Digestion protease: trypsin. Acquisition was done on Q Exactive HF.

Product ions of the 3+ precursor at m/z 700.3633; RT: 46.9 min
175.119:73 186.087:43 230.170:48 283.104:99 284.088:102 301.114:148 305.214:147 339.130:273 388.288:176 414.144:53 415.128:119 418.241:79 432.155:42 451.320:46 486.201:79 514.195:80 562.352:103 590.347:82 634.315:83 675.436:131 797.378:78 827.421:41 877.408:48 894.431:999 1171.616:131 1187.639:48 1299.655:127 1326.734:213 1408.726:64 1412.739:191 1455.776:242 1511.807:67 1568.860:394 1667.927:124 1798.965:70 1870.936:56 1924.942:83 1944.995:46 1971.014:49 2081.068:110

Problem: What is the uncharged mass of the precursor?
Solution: 2098.068 Da [(m/z − 1.00728) × 3].

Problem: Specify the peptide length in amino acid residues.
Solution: A total of 16 residues.

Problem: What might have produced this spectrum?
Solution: QGDMVLEK(tmtpro)PYSEATAR, confident, 99%

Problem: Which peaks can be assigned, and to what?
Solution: [(175.12, "y1"), (418.24, "y4"), (634.32, "y6"), (797.38, "y7"), (894.43, "y8"), (1326.73, "y9"), (1455.78, "y10"), (1568.86, "y11"), (1667.93, "y12"), (1798.97, "y13"), (1971.01, "y15"), (186.09, "b2"), (301.11, "b3"), (432.16, "b4"), (877.41, "y8-NH3"), (283.10, "b3-H2O"), (284.09, "b3-NH3"), (414.14, "b4-H2O"), (415.13, "b4-NH3"), (514.20, "b5-NH3"), (1187.64, "b8-H2O"), (562.35, "int. EK(tmtpro)"), (675.44, "int. LEK(tmtpro)"), (305.21, "tag ion")]